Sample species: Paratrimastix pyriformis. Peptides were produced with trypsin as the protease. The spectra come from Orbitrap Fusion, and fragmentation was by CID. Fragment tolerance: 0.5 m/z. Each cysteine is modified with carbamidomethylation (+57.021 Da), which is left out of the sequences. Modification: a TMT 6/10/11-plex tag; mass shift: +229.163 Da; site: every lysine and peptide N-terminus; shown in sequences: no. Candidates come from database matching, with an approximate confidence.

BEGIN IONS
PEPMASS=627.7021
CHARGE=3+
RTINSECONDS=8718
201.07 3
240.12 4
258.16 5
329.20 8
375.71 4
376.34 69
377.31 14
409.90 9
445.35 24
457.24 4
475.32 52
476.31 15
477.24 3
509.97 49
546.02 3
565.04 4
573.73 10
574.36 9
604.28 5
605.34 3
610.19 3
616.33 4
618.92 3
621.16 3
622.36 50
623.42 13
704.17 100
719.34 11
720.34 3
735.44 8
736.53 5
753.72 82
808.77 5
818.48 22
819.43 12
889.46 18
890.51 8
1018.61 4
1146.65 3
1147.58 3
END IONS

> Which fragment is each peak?
704.17  b10^2
753.72  b11^2
376.34  y1
475.32  y2
622.36  y3
509.97  b7^2
445.35  b6^2
818.48  b5
889.46  b6
377.31  y1 M+1
623.42  y3 M+1
819.43  b5 M+1
719.34  b4
573.73  b8^2
409.90  b5^2
890.51  b6 M+1
735.44  y4
329.20  b1
604.28  y3-18
736.53  y4 M+1
457.24  y2-18
1018.61  b7
1146.65  b8
1147.58  b8 M+1
720.34  b4 M+1

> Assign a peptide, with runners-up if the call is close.
VFNEVAEQLFVK
Est. probability: 99%

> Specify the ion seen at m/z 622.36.
m/z 622.36 is identified as y3, representing the last 3 residues (FVK), charge 1+.

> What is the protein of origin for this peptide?
Replication protein A subunit (PAPYR_1678, A0ABQ8UX76), residues 1825 to 1836.